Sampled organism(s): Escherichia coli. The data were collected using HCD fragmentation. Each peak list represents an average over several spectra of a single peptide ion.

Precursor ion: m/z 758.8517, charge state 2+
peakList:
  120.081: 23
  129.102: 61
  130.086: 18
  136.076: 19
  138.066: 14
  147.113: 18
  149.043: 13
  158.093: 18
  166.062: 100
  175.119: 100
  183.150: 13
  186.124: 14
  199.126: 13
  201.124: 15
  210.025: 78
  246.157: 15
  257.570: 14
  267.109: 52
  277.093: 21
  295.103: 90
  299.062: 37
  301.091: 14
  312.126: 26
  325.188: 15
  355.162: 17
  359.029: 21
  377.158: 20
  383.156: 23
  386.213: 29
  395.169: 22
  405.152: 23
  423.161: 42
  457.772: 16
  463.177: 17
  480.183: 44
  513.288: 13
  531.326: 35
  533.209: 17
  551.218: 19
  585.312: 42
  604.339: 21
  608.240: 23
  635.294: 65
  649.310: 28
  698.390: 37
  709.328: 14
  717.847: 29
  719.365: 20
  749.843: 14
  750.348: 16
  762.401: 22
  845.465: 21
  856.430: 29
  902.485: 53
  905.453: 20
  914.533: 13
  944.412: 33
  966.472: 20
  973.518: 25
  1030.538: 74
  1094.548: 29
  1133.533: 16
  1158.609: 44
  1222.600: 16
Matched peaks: 120.081 -> imm. F, 138.066 -> a1, 158.093 -> y1-NH3, 166.062 -> b1, 175.119 -> y1, 246.157 -> y2, 267.109 -> a2, 277.093 -> b2-H2O, 295.103 -> b2, 386.213 -> y4-CH4SO, 395.169 -> a3, 405.152 -> b3-H2O, 423.161 -> b3, 480.183 -> b4, 533.209 -> b5-H2O, 551.218 -> b5, 585.312 -> y6-CH4SO, 608.240 -> b6, 649.310 -> y6, 698.390 -> y7-CH4SO, 749.843 -> prec-H2O 2+, 750.348 -> prec-NH3 2+, 762.401 -> y7, 845.465 -> y8-CH4SO, 902.485 -> y9-CH4SO, 966.472 -> y9, 973.518 -> y10-CH4SO, 1030.538 -> y11-CH4SO, 1094.548 -> y11, 1158.609 -> y12-CH4SO, 1222.600 -> y12
Suggested sequence: [Formyl]-HEQGAGFIAQGM[Oxidation]AR
Confidence in the match: almost certain
Modifications: formylation on the N-terminus and oxidation on M12; Elemental formula: C63H97N21O21S; Calculated mass: 1515.6889 Da; Cleavages seen: 10 of 13; Protein match: Acetolactate synthase isozyme 1 large subunit (ilvB, P08142); Location: 59-72; Species: Escherichia coli; Order not fixed by the main ion series: A9-M12